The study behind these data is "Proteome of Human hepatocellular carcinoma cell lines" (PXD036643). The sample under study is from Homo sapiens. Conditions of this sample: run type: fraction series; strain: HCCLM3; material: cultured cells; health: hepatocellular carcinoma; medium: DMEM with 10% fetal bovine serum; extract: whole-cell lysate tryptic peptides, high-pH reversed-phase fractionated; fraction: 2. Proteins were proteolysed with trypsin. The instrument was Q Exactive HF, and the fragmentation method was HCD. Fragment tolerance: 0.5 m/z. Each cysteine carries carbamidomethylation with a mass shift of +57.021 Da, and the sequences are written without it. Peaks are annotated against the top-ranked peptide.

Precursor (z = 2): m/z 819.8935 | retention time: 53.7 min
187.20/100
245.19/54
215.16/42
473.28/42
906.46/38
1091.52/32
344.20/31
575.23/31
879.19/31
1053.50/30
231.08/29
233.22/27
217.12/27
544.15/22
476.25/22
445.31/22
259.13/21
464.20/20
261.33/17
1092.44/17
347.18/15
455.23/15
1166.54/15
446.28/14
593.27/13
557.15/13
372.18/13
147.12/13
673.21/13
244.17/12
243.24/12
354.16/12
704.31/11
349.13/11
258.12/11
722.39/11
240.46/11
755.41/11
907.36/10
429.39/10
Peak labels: 147.12: y1 +K; 349.13: y3 +TT; 464.20: y4 +D; 593.27: y5 +E; 906.46: y8 +GQQ; 1053.50: y9 +F; 1166.54: y10 +L; 215.16: b2 +TI; 344.20: b3 +E; 473.28: b4 +E; 231.08: y2-NH3; 704.31: y6-NH3; 455.23: b4-H2O; 187.20: a2; 907.36: y8 13C
Rank 1: TIEELFGQQEDTTK (confident, 99%)
PTMs: none
Elemental formula: C70H111N17O28
Calculated mass: 1637.7784 Da
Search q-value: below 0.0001
Protein: FH2 domain-containing protein 1 (FHDC1, Q9C0D6)
Protein positions: 133-146